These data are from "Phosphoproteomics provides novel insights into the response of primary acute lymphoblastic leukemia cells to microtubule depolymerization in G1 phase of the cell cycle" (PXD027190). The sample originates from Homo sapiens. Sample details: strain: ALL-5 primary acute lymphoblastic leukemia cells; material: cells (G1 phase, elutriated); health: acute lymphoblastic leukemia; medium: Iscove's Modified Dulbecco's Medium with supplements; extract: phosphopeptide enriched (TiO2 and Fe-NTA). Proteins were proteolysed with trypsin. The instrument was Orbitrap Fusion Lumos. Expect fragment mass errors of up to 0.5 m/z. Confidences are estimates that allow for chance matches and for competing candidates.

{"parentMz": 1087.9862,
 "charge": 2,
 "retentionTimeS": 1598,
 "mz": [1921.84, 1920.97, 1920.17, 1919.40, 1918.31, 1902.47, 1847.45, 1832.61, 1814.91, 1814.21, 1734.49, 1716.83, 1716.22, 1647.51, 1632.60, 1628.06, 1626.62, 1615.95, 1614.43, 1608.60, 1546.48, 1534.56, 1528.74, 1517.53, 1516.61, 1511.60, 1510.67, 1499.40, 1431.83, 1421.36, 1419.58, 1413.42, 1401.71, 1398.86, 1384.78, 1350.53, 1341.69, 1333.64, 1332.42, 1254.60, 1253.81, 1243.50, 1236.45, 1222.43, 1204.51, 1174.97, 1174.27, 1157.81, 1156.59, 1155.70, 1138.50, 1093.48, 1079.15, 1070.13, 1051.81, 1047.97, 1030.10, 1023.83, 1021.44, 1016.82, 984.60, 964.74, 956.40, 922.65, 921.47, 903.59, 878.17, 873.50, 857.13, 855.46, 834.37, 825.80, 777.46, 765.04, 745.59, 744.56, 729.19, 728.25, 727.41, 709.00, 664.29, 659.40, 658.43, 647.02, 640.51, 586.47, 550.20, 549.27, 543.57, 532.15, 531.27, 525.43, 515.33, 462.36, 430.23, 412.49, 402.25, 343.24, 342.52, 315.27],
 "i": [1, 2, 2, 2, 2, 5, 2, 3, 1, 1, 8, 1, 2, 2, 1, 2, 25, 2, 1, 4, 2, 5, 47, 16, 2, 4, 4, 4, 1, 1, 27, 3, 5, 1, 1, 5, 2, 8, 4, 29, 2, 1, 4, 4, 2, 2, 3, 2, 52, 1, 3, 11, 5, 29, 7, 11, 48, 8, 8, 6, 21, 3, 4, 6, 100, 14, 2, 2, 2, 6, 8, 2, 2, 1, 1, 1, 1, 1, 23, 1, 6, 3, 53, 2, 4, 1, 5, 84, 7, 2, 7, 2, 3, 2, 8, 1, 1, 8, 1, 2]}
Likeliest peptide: [+229.1629]-LSLDS[+79.9663]QEGDSGLDSGTER, very strong
PTMs: a TMT 6/10/11-plex tag on the N-terminus and phosphorylation on S5
Chemical formula: C81[13C]4H141N23[15N]O40P
Precursor error: -0.0 ppm
Backbone bonds with an ion: 12 of 17
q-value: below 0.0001
Precursor neutral mass: 2173.958 Da
Ions assigned:
m/z 462.36: y4
m/z 549.27: y5
m/z 664.29: y6
m/z 834.37: y8
m/z 921.47: y9
m/z 1093.48: y11
m/z 1222.43: y12
m/z 1350.53: y13
m/z 1517.53: y14
m/z 873.50: y16^2
m/z 1832.61: y17
m/z 343.24: b1
m/z 430.23: b2
m/z 543.57: b3
m/z 658.43: b4
m/z 1254.60: b9
m/z 1626.62: b13
m/z 531.27: y5-H2O
m/z 1204.51: y12-H2O
m/z 1333.64: y13-NH3
m/z 1419.58: y14-H3PO4
m/z 1534.56: y15-H3PO4
m/z 640.51: b4-H2O
m/z 727.41: b5-H3PO4
m/z 855.46: b6-H3PO4
m/z 984.60: b7-H3PO4
m/z 1156.59: b9-H3PO4
m/z 1236.45: b9-H2O
m/z 1528.74: b13-H3PO4
m/z 1608.60: b13-H2O
m/z 315.27: a1
m/z 515.33: a3
m/z 1079.15: precursor-H2O^2
m/z 550.20: y5 isotope
m/z 659.40: b4 isotope
m/z 728.25: b5-H3PO4 isotope
m/z 922.65: y9 isotope